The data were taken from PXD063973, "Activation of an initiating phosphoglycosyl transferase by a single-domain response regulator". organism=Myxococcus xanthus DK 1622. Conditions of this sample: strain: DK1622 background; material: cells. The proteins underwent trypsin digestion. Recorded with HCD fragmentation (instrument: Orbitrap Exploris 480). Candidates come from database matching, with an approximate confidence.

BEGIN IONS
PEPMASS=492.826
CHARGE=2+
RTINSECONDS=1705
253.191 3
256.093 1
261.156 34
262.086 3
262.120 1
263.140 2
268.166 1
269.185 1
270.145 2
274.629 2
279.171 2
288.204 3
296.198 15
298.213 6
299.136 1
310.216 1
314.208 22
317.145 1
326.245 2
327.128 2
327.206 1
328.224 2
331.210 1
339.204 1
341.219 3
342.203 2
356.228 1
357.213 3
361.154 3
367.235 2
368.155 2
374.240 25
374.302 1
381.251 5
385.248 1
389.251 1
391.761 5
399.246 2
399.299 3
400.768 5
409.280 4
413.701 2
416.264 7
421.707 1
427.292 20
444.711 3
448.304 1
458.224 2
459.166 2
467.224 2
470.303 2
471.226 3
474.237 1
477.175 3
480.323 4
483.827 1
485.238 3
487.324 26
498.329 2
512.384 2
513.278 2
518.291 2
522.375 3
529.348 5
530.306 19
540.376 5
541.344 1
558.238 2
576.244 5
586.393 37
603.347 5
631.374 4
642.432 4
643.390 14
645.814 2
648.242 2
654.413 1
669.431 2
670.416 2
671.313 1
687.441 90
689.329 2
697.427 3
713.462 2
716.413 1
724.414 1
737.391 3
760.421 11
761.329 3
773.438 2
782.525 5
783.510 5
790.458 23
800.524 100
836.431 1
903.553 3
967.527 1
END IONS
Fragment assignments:
261.156: y2
296.198: int ITV-H2O
298.213: b3
310.216: int IIT-H2O
314.208: int ITV
326.245: int VLI
328.224: int IIT
341.219: int LIN
356.228: y3-H2O
357.213: y3-NH3
374.240: y3
381.251: b4-H2O
391.761: y7-H2O(2+)
400.768: y7(2+)
427.292: int IITV
448.304: y8-H2O(2+)
470.303: y4-NH3
480.323: b5-H2O
483.827: parent-H2O(2+)
487.324: y4
498.329: b5
586.393: y5
669.431: y6-H2O
670.416: y6-NH3
687.441: y6
800.524: y7
Peptide call: AIITVLINK, probability 99%
Modifications: none
Calculated mass: 983.6379 Da
Intensity explained: 65%
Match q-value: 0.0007
Protein match: Uncharacterized protein (MXAN_5046, Q1D2C2)
Organism: Myxococcus xanthus
Neutral mass: 983.637 Da
Order not shown by the fragments: A1-I2, N8-K9